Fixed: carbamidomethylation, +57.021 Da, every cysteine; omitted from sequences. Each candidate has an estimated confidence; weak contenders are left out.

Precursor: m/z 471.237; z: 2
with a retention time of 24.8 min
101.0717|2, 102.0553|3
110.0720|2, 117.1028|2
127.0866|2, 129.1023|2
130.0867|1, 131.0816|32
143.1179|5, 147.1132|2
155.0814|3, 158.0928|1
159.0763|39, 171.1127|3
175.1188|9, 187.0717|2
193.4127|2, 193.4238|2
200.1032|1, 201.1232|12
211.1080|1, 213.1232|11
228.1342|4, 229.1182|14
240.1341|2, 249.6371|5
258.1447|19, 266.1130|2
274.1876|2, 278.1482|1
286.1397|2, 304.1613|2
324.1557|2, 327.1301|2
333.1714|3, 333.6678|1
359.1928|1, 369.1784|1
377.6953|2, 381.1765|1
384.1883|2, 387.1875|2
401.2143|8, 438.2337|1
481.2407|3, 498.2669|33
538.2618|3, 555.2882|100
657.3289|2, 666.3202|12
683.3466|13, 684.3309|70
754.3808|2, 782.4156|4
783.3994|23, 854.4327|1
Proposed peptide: SAVEGPPER
Confidence: low
Alternatives: SAVQ[+0.9840]GPPER - low
The fragments do not clearly separate these candidates.
Measured neutral mass: 940.459 Da
Marked peaks (best match): y5 = 555.2882; y6 = 684.3309; b2 = 159.0763; y4 = 498.2669; a2 = 131.0816; y7 = 783.3994; b3 = 258.1447; int VE = 229.1182; int VE-CO = 201.1232; y6-H2O = 666.3202; y1 = 175.1188; y3 = 401.2143; y4++ = 249.6371; int AV-CO = 143.1179; y5-NH3 = 538.2618; int AV = 171.1127; int GP = 155.0814; y4-NH3 = 481.2407; imm. E = 102.0553; y2 = 304.1613; b3-H2O = 240.1341; int GP-CO = 127.0866; y3-NH3 = 384.1883; int VEG = 286.1397; b4 = 387.1875; int PPE = 324.1557; int EG = 187.0717; y8 = 854.4327; y5++ = 278.1482; int VE-H2O = 211.1080; y6-H2O++ = 333.6678; a4 = 359.1928; b4-H2O = 369.1784; int EGPP = 381.1765; y1-NH3 = 158.0928

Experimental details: Derived from Homo sapiens. Conditions of this sample: material: saliva; clinical group: healthy; fraction: 8. Digestion protease: trypsin. How were the ions fragmented? By HCD.